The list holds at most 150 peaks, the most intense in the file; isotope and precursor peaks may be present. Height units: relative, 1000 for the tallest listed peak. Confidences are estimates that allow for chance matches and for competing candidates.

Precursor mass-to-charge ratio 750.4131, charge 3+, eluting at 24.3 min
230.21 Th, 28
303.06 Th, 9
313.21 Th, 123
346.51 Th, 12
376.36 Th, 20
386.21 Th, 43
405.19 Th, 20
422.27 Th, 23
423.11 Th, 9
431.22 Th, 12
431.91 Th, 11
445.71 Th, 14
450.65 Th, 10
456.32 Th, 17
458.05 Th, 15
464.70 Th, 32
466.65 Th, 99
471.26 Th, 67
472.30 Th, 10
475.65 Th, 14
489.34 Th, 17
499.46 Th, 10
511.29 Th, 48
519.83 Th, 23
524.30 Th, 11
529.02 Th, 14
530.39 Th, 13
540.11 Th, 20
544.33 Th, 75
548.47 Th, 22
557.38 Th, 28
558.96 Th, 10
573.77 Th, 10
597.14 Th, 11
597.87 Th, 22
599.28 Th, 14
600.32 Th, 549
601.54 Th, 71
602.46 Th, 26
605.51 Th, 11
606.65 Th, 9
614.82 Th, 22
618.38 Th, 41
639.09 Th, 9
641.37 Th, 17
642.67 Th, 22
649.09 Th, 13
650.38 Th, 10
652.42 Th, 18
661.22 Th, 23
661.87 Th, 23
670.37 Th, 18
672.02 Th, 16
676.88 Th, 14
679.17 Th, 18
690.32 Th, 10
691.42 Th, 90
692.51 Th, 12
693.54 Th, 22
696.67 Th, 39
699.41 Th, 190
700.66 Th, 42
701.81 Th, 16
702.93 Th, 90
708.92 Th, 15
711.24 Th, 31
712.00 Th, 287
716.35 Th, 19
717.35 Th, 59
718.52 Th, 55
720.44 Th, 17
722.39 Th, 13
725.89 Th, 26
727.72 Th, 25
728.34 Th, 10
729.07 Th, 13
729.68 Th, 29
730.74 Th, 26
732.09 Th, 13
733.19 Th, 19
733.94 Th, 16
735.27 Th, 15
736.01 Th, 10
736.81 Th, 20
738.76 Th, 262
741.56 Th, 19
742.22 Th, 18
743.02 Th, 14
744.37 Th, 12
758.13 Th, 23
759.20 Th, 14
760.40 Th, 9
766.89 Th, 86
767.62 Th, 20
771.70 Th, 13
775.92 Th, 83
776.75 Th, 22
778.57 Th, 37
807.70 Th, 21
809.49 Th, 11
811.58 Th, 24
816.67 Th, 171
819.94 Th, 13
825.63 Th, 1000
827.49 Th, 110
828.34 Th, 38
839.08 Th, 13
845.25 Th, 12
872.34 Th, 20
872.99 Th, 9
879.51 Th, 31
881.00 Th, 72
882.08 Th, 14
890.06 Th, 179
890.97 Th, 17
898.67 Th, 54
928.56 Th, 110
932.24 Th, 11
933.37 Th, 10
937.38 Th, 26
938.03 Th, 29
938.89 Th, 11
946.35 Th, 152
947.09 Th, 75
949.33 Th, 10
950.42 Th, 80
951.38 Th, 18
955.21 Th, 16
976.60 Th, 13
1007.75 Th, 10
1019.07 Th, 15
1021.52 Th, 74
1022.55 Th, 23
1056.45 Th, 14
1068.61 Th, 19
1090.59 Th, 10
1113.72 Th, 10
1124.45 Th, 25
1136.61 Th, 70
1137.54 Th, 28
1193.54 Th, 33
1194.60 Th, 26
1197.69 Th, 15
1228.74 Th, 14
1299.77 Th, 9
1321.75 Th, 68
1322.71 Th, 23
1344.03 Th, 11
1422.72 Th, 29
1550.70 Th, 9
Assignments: no ion series assigned
Plausible peptides: unidentified
Neutral mass: 2248.217 Da

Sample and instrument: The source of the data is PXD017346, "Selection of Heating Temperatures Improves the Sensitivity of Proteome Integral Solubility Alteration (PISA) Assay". The sample material stems from Homo sapiens. The study evaluates how the choice of heating temperatures affects the sensitivity of the proteome integral solubility alteration (PISA) thermal shift assay. Human cell line lysate was treated with a ligand (here 10 mM NAD) or control, heated at selected temperatures (52 and 54 °C), and the soluble fractions were compared by TMT-based quantitative proteomics. Conditions of this sample: material: cell line lysate. Digestion was done with trypsin. Note that the data were acquired on Orbitrap Fusion with CID fragmentation. Fragment masses are of low resolution, good to about 0.5 m/z.